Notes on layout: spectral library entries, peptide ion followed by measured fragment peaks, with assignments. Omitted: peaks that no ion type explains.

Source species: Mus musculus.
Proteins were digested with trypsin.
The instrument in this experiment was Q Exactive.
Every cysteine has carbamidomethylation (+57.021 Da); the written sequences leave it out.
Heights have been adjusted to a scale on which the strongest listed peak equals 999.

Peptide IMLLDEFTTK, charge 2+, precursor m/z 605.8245
84.045 80 E-H2O immonium
84.082 115 K-NH3 immonium
86.097 999 L/I immonium
102.056 47 E immonium
104.053 47 M immonium
120.081 437 F immonium
129.102 178 y1-H2O
130.087 45 y1-NH3
147.113 75 y1
199.181 82 internal-LL-CO
217.137 548 a2
227.176 23 internal-LL
229.119 27 internal-LD
245.132 265 b2
248.162 56 y2
349.209 52 y3
358.218 24 b3
496.270 55 y4
625.319 53 y5
740.346 113 y6
853.435 117 y7
966.517 175 y8
1097.551 42 y9
Match probability: 99%